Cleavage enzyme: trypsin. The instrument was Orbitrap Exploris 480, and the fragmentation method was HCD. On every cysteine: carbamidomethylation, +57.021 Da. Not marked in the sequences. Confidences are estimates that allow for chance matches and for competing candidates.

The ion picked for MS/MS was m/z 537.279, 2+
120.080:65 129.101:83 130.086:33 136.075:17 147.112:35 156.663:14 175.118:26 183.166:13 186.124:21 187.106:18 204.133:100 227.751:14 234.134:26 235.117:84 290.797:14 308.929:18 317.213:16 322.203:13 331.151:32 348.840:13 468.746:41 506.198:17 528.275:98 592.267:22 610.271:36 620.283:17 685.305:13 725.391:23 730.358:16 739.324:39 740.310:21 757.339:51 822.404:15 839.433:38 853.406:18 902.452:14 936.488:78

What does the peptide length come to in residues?
A total of 9 residues.

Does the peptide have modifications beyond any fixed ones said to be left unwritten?
The answer is no.

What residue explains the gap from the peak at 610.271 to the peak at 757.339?
The step is 147.068; phenylalanine (F) has residue mass 147.068 and matches it.

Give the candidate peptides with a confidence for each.
HPNFNFIGK
Match probability: 0.99
Could also be: n/a

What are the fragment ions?
y2 = 204.13, prec-18^2 = 528.28, b2 = 235.12, y1-18 = 129.10, y8 = 936.49, immonium F = 120.08, b6 = 757.34, y8^2 = 468.75, b6-18 = 739.32, y7 = 839.43, b5 = 610.27, y1 = 147.11, y1-17 = 130.09, b3-18 = 331.15, y6 = 725.39, b5-18 = 592.27, y2-18 = 186.12, b6-17 = 740.31, y2-17 = 187.11, y3 = 317.21, y7-17 = 822.40